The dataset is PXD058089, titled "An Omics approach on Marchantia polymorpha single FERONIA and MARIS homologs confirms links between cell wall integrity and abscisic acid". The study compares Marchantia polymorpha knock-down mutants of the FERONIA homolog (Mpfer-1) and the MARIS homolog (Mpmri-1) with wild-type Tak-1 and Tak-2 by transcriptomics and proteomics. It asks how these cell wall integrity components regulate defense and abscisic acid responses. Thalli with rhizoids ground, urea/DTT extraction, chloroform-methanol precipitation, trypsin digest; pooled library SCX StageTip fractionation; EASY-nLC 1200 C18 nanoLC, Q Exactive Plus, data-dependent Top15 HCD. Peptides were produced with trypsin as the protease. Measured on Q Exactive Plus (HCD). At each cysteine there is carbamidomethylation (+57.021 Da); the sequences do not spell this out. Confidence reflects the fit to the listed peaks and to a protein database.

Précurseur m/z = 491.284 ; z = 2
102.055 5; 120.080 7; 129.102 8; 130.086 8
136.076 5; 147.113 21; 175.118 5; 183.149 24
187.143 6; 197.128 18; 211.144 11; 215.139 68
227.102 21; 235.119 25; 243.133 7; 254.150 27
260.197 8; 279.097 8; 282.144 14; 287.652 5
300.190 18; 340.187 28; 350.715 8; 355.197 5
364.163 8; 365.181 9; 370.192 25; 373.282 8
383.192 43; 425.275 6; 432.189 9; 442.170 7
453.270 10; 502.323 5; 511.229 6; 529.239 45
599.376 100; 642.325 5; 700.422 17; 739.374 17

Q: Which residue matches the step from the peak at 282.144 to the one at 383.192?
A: A gap of 101.048 fits threonine (T), residue mass 101.048.

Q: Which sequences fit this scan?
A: (pyro)-QGITPEIIK
Estimated confidence: 0.99

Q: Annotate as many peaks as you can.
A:
147.113 y1
260.197 y2
373.282 y3
502.323 y4
599.376 y5
300.190 y5(2+)
700.422 y6
350.715 y6(2+)
282.144 b3
383.192 b4
129.102 y1-H2O
130.086 y1-NH3
365.181 b4-H2O
254.150 a3
355.197 a4
187.143 IT-CO internal
197.128 IT-H2O internal
215.139 IT internal
227.102 PE internal
243.133 EI internal
340.187 PEI internal
453.270 PEII internal
102.055 immonium E

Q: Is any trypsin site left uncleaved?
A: The peptide contains none.

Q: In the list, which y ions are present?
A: y1, y2, y3, y4, y5 and y6.

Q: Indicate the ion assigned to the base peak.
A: For m/z 599.376, the assignment is y5: the last 5 residues (PEIIK), charge 1+.

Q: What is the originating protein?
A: Pre-mRNA-processing factor 19 (Mp_4g08560, A0AAF6B7T1), residues 170 to 178; number of other genes with the same peptide: 1.